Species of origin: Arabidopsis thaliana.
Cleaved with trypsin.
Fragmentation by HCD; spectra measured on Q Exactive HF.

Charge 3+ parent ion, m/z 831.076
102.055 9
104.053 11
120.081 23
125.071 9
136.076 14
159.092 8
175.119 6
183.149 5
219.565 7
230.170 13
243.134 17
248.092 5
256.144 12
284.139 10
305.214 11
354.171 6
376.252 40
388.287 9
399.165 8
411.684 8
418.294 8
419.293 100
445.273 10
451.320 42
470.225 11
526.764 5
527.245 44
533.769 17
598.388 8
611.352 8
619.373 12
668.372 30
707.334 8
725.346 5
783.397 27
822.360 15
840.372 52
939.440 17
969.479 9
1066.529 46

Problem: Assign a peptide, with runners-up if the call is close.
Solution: [+304.2071]-AC[+47.9847]PTDVLEMIPWDGC[+57.0215]K[+304.2071]
How sure: probable, 90%

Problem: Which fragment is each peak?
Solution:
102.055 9 Imm-E
104.053 11 Imm-M
120.081 23 ?
125.071 9 ?
136.076 14 ?
159.092 8 Imm-W
175.119 6 ?
183.149 5 ?
219.565 7 ?
230.170 13 ?
243.134 17 int LE
248.092 5 ?
256.144 12 int PW-28
284.139 10 int PW
305.214 11 intact tag
354.171 6 ?
376.252 40 b1
388.287 9 ?
399.165 8 int PWD
411.684 8 ?
418.294 8 ?
419.293 100 ?
445.273 10 ?
451.320 42 y1
470.225 11 ?
526.764 5 ?
527.245 44 b2
533.769 17 y6^2
598.388 8 ?
611.352 8 y2
619.373 12 ?
668.372 30 y3
707.334 8 b4-18
725.346 5 b4
783.397 27 y4
822.360 15 b5-18
840.372 52 b5
939.440 17 b6
969.479 9 y5
1066.529 46 y6

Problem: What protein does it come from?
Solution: Photosystem I iron-sulfur center (psaC, P62090), residues 20 to 35.

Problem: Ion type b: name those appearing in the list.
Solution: b1, b2, b4, b5 and b6.

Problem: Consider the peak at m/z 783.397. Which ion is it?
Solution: It is y4 at m/z 783.397: the last 4 residues (DGCK), charge 1+.

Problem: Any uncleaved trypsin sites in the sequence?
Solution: Missed sites: 0.